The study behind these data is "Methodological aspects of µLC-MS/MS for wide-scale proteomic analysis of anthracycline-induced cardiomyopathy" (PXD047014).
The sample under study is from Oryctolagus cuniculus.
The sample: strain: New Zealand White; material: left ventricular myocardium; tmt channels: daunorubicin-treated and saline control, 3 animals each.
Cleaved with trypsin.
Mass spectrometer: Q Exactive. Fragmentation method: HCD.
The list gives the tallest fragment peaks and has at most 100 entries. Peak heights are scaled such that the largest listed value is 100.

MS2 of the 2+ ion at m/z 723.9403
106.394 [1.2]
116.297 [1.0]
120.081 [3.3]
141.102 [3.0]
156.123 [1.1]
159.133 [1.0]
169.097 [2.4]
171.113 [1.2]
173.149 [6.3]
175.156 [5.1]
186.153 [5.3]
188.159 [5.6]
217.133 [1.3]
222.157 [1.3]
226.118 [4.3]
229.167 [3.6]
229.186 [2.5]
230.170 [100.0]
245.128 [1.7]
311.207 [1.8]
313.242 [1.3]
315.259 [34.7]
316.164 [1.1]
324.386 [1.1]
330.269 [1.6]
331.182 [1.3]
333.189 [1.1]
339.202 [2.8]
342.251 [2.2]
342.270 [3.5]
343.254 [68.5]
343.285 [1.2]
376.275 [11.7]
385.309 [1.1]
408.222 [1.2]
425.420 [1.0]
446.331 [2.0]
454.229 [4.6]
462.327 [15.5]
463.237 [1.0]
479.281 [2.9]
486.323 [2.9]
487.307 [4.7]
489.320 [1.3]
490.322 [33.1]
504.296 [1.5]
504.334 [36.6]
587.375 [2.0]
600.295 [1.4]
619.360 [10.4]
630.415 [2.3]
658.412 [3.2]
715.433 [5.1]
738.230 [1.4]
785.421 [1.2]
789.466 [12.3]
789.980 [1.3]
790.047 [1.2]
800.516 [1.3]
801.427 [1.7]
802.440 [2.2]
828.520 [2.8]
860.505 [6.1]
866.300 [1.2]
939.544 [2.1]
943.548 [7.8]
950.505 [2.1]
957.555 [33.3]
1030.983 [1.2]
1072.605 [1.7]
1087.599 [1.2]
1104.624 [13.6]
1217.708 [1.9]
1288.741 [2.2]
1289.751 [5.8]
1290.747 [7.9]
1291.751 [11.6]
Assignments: y1 +K(tmt) (376.275); y2 +Q (504.334); y3 +D (619.360); y5 +GL (789.466); y6 +A (860.505); y7 +P (957.555); y7^2 (479.281); y8 +F (1104.624); b1 +(tmt)-L (343.254); b2 +F (490.322); b3 +P (587.375); b4 +A (658.412); b5 +G (715.433); b6 +L (828.520); b7 +D (943.548); y2-18 (486.323); y2-17 (487.307); y7-18 (939.544); y8-17 (1087.599); a1 (315.259); a2 (462.327); a4 (630.415); internal PA-28 (141.102); internal PA (169.097); internal GL (171.113); internal FP-28 (217.133); internal PAG (226.118); internal FP (245.128); internal FPA (316.164); internal PAGL (339.202); internal PAGLD (454.229); imm F (120.081); cleaved tag (230.170)
Putative IDs:
* (tmt)-LFPAGLDQK(tmt), 99%
Calculated monoisotopic mass: 1445.8648 Da
Precursor neutral mass: 1445.866 Da
Order not shown by the fragments: none